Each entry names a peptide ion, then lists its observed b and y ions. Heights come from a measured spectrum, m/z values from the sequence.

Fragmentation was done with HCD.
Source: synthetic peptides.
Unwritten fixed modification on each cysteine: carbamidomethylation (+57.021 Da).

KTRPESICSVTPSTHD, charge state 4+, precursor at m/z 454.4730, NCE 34
134.045 0.250 y1
230.150 0.020 b2
242.156 0.020 b4++
271.104 0.770 y2
278.622 0.640 y5++
306.677 0.010 b5++
324.836 0.010 b8+++
329.146 0.110 y6++
350.193 0.070 b6++
372.151 0.260 y3
386.251 0.030 b3
406.735 0.350 b7++
420.552 0.100 b11+++
459.183 0.320 y4
486.750 0.270 b8++
530.266 0.450 b9++
556.236 1.000 y5
579.800 0.090 b10++
612.346 0.020 b5
657.284 0.270 y6
699.378 0.040 b6
812.462 0.070 b7
1059.525 0.020 b9

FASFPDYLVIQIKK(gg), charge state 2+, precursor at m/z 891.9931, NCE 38
219.113 1.000 b2
261.156 0.050 y1
306.145 0.580 b3
389.251 0.800 y2
502.335 0.370 y3
617.364 0.020 y9++
630.393 0.300 y4
743.477 0.500 y5
842.546 0.310 y6
955.630 0.150 y7
1118.693 0.110 y8
1233.720 0.100 y9
1330.773 0.240 y10

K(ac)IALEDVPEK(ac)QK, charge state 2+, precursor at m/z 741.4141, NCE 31
275.171 0.040 y2
284.197 0.410 b2
355.234 0.470 b3
445.277 0.170 y3
468.318 0.040 b4
574.320 0.030 y4
597.361 0.010 b5
671.372 1.000 y5
712.388 0.040 b6
770.441 0.220 y6
885.468 0.210 y7
1014.510 0.310 y8
1127.594 0.270 y9
1198.631 0.730 y10
1311.715 0.050 y11

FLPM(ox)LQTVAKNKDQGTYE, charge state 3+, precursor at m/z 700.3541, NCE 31
148.060 0.318 y1
261.160 0.424 b2
311.124 0.409 y2
412.171 0.030 y3
469.193 0.030 y4
541.759 0.030 y9++
577.278 0.045 y10++
597.251 0.091 y5
630.344 0.015 b11++
677.336 0.045 y12++
712.278 0.015 y6
741.365 0.045 y13++
797.907 0.167 y14++
840.373 0.045 y7
844.445 0.015 b15++
847.438 0.076 b7
871.425 0.106 y15++
919.951 1.000 y16++
954.416 0.136 y8
1082.511 0.076 y9
1153.548 0.136 y10
1252.617 0.045 y11
1353.664 0.061 y12
1594.807 0.015 y14

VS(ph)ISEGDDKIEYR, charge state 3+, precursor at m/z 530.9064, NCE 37
175.119 0.310 y1
267.074 0.080 b2
338.182 0.970 y2
354.706 0.090 y5++
380.158 0.030 b3
412.219 0.200 y6++
467.225 0.720 y3
469.733 0.050 y7++
562.765 0.230 y9++
580.309 0.830 y4
606.281 0.850 y10++
708.404 0.590 y5
823.431 0.460 y6
938.458 0.210 y7
995.479 1.000 y8
1124.522 0.360 y9
1211.554 0.470 y10

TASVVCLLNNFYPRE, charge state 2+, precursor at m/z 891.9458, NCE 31
148.060 0.020 y1
173.092 0.200 b2
260.124 0.210 b3
304.162 0.080 y2
359.193 0.190 b4
401.214 1.000 y3
458.261 0.070 b5
564.278 0.380 y4
618.292 0.040 b6
711.346 0.160 y5
731.376 0.040 b7
825.389 0.170 y6
939.432 0.480 y7
1052.516 0.450 y8
1165.600 0.270 y9
1219.614 0.040 b11
1325.631 0.640 y10
1424.699 0.310 y11
1523.767 0.040 y12
1610.800 0.030 y13

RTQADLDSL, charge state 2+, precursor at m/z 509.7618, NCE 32
132.102 0.340 y1
219.134 0.380 y2
258.156 0.020 b2
286.643 0.050 b5++
334.161 0.010 y3
386.215 0.100 b3
444.215 0.010 b8++
457.252 0.120 b4
572.279 0.870 b5
685.363 0.310 b6
800.390 1.000 b7
887.422 0.300 b8